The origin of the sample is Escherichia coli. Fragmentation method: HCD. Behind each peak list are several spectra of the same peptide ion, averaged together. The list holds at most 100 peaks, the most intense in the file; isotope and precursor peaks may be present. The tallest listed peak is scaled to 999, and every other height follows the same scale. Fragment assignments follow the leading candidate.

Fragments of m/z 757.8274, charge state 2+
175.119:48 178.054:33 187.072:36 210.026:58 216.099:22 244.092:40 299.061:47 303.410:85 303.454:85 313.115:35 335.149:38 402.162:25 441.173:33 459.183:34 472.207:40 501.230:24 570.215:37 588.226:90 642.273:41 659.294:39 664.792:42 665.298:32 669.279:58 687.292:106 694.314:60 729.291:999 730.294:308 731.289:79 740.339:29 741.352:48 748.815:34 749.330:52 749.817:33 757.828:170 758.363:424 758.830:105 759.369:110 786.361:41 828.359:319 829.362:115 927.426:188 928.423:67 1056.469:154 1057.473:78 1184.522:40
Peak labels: y1 +R = 175.119, y2 +C[+57.0215] = 335.149, y3 +H = 472.207, y5 +PC[+57.0215] = 729.291, y6 +V = 828.359, y7 +V = 927.426, y8 +E = 1056.469, y9 +Q = 1184.522, y11(2+) +GS = 664.792, b2 +AD = 187.072, b3 +G = 244.092, b5 +SQ = 459.183, b6 +E = 588.226, b7 +V = 687.292, b8 +V = 786.361, b4-H2O = 313.115, b5-H2O = 441.173, b6-H2O = 570.215, b7-H2O = 669.279, a3 = 216.099, a7 = 659.294, a8 = 758.363, parent-H2O(2+) = 748.815, parent(2+) = 757.828, int. GSQE = 402.162, y11(2+) isotope = 665.298, y5 isotope = 730.294, y5 2nd isotope = 731.289, parent-H2O(2+) isotope = 749.330, a8 isotope = 759.369, y6 isotope = 829.362, y7 isotope = 928.423, y8 isotope = 1057.473
First choice: ADGSQEVVPC[+57.0215]HC[+57.0215]R - secure
Chemical formula: C59H95N21O22S2 | Explained intensity: 86% | Cleavages seen: 10 of 12 | Order taken from the database: A1-D2, P9-C10